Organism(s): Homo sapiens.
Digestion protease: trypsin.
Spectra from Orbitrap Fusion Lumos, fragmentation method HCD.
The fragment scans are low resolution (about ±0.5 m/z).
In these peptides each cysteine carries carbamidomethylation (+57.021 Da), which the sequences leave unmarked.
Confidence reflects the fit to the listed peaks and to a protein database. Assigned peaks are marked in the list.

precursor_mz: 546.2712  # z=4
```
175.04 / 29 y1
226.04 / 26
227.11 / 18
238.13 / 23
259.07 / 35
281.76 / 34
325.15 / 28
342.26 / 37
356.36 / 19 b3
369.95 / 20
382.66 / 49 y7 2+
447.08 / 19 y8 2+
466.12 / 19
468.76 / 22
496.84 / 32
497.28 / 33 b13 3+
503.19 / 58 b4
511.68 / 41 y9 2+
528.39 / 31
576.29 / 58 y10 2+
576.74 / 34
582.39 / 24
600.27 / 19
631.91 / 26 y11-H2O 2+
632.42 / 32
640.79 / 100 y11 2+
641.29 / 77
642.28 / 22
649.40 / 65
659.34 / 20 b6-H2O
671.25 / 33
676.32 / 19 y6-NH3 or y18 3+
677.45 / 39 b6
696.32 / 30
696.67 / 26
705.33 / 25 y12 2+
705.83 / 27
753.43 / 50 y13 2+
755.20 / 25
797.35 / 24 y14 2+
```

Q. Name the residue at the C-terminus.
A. Arginine (R)

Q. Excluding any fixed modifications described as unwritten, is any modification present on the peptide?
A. No modification to report.

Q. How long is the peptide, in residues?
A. The peptide has 19 residues.

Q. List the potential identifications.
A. RKAFSSPQEEEEAGFTGRR - confident, 99%

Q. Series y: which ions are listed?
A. y1, y7, y8, y9, y10, y11, y12, y13 and y14.

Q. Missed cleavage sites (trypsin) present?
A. Cleavage did not occur after R1, K2 and R18; the total is 3.

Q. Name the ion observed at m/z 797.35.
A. m/z 797.35 is y14 2+: the last 14 residues (SPQEEEEAGFTGRR), charge 2+.

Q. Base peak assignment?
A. What appears at m/z 640.79 is y11 2+, namely the last 11 residues (EEEEAGFTGRR), charge 2+.